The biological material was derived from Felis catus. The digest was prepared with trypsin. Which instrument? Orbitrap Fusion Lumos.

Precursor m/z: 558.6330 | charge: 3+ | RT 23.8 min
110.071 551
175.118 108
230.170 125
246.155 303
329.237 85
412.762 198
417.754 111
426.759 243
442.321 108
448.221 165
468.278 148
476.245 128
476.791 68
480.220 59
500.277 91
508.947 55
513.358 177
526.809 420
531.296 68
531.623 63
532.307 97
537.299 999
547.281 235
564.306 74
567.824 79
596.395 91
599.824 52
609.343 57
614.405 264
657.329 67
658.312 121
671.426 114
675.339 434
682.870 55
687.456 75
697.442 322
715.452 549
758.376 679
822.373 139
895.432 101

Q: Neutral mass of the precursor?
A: From (m/z − 1.00728) × 3 we get 1672.877 Da.

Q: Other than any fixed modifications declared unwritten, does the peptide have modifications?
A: The answer is yes: a TMT 6/10/11-plex tag on the N-terminus and oxidation on M7.

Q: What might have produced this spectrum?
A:
1. [TMT6plex]-VLATTHM[Oxidation]QATEAR (firm, 99%)

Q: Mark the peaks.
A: 175.118: y1 +R | 246.155: y2 +A | 476.245: y4 +TE | 547.281: y5 +A | 675.339: y6 +Q | 822.373: y7 +M[Oxidation] | 480.220: y8^2+ +H | 329.237: b1 +[TMT6plex]-V | 442.321: b2 +L | 513.358: b3 +A | 614.405: b4 +T | 715.452: b5 +T | 426.759: b6^2+ +H | 500.277: b7^2+ +M[Oxidation] | 564.306: b8^2+ +Q | 599.824: b9^2+ +A | 657.329: y6-H2O | 658.312: y6-NH3 | 758.376: y7-CH4SO | 895.432: y8-CH4SO | 448.221: y8-CH4SO^2+ | 596.395: b4-H2O | 697.442: b5-H2O | 417.754: b6-H2O^2+ | 687.456: a5 | 537.299: precursor-CH4SO^3+ | 110.071: imm. H | 230.170: whole tag

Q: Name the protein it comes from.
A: Aminopeptidase N (ANPEP, P79171), residues 205 to 217.

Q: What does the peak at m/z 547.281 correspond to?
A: The annotation at m/z 547.281 is y5, which stands for the last 5 residues (ATEAR), charge 1+.